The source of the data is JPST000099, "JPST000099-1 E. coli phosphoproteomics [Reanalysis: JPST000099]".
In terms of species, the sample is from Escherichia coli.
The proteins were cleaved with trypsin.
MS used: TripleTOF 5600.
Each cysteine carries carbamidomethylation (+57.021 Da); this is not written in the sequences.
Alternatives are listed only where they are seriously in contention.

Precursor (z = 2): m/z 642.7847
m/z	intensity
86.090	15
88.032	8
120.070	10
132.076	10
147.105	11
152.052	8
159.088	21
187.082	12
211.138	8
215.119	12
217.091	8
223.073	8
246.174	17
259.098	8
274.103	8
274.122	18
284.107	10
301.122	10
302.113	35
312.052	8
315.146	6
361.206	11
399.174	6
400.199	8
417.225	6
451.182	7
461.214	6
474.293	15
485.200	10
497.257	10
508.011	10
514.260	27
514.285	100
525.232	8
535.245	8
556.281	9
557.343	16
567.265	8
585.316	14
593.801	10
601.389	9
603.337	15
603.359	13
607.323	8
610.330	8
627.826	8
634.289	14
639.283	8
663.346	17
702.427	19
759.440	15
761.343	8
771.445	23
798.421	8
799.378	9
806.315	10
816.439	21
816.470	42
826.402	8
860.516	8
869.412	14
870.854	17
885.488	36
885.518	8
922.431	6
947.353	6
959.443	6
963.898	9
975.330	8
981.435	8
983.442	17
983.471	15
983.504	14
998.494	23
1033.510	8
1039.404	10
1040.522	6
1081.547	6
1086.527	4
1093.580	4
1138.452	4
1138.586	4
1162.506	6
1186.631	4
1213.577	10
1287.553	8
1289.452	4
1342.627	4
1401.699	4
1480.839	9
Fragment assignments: a2 (274.122); b2-18 (284.107); b2 (302.113); y3 (361.206); y4 (474.293); y5-18 (585.316); p-98(2+) (593.801); y5 (603.337); y7 (869.412); y8 (983.442); b9 (1138.452)
Putative IDs:
* DWNS(+79.97)VEIDVK (prob. 0.90)
Modified residues: phosphorylation on S4; Chemical formula: C53H82N13O22P; Calculated mass: 1283.5435 Da; Matched intensity: 15%; Bond coverage: 6 of 9; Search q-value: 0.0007; Protein: Protein YgiW (ygiW, P0ADU6); Residues: 114-123; Taxon: Escherichia coli; Measured neutral mass: 1283.555 Da; Order taken from the database: D1-W2, S4-V5, D8-V9